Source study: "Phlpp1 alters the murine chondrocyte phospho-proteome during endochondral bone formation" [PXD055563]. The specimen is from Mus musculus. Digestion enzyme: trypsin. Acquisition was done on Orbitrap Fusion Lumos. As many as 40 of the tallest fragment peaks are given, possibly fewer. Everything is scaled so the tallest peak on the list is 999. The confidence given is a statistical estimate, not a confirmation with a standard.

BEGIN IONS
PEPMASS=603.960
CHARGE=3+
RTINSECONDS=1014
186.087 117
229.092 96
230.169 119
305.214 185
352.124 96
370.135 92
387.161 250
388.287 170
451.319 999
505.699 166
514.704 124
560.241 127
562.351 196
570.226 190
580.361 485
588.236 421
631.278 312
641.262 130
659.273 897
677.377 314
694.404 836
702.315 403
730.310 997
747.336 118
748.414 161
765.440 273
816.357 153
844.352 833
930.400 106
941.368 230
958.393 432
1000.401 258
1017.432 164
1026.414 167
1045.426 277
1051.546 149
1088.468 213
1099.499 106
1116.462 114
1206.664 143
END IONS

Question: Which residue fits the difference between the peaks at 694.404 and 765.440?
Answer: Subtraction gives 71.036, which matches the residue mass of alanine (A) (71.037).

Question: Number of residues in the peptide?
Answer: Its length is 14 residues.

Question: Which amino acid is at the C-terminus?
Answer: Lysine, symbol K.

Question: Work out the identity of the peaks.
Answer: 451.319 y1 +K[+304.2071] | 580.361 y2 +E | 694.404 y3 +N | 765.440 y4 +A | 387.161 b3 +RDD | 588.236 b5 +NS | 659.273 b6 +A | 730.310 b7 +A | 844.352 b8 +N | 958.393 b9 +N | 1045.426 b10 +S | 1116.462 b11 +A | 562.351 y2-H2O | 677.377 y3-NH3 | 748.414 y4-NH3 | 370.135 b3-NH3 | 570.226 b5-H2O | 641.262 b6-H2O | 941.368 b9-NH3 | 514.704 b10-NH3++ | 560.241 a5 | 631.278 a6 | 702.315 a7 | 816.357 a8 | 930.400 a9 | 1017.432 a10 | 1088.468 a11 | 186.087 internal AN | 229.092 internal NN | 305.214 cleaved tag

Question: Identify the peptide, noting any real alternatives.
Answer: RDDNSAANNSANEK[+304.2071] [very high]

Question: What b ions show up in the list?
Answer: b3, b5, b6, b7, b8, b9, b10 and b11.

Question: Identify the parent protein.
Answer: Eukaryotic translation initiation factor 4 gamma 2 (Eif4g2, Q62448), residues 58 to 71.

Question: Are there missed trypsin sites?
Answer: 1 (after R1).